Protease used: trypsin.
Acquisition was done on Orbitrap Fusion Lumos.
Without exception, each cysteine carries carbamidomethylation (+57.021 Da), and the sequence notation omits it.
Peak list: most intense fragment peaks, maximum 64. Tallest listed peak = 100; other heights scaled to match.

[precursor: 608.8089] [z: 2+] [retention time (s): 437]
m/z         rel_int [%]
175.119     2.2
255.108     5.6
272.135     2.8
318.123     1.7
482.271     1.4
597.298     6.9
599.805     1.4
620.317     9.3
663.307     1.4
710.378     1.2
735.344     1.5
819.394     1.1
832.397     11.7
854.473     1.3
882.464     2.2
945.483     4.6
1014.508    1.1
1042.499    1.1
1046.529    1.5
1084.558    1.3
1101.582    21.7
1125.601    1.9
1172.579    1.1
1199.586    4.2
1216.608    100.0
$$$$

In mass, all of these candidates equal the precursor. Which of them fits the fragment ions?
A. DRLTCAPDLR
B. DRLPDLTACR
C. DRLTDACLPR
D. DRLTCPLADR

Which one? B, DRLPDLTACR.

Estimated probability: 99%
What each peak is: 175.119 = y1 | 620.317 = y5 | 735.344 = y6 | 832.397 = y7 | 945.483 = y8 | 1101.582 = y9 | 272.135 = b2 | 482.271 = b4 | 597.298 = b5 | 710.378 = b6 | 882.464 = b8 | 1042.499 = b9 | 318.123 = y2-NH3 | 1084.558 = y9-NH3 | 255.108 = b2-NH3 | 854.473 = a8 | 1014.508 = a9 | 599.805 = parent-H2O(2+) | 1216.608 = parent